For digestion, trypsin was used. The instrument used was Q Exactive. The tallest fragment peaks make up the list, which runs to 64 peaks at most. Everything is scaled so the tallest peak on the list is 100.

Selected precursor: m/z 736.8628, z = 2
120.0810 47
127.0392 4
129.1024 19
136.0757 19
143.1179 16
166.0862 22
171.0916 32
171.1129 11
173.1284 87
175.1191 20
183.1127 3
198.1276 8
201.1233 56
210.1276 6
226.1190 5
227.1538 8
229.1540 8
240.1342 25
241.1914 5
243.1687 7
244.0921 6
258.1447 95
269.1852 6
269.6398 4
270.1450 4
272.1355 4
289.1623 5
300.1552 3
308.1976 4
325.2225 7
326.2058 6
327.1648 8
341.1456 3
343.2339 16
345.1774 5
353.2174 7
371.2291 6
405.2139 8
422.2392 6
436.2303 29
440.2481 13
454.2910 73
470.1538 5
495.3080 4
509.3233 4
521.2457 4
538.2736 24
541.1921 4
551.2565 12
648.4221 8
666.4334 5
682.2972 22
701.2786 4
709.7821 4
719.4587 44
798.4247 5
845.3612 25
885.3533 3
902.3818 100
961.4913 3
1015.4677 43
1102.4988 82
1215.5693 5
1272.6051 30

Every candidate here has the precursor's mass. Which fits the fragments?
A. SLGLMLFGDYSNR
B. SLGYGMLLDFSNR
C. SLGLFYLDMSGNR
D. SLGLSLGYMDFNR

SLGLSLGYMDFNR, listed as D.

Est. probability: 0.99
Fragment assignments:
175.1191 y1
289.1623 y2
436.2303 y3
551.2565 y4
682.2972 y5
845.3612 y6
902.3818 y7
1015.4677 y8
1102.4988 y9
1272.6051 y11
201.1233 b2
258.1447 b3
371.2291 b4
272.1355 y2-NH3
885.3533 y7-NH3
183.1127 b2-H2O
240.1342 b3-H2O
353.2174 b4-H2O
440.2481 b5-H2O
173.1284 a2
343.2339 a4
143.1179 int. LG-CO
171.1129 int. LG
120.0810 imm. F
136.0757 imm. Y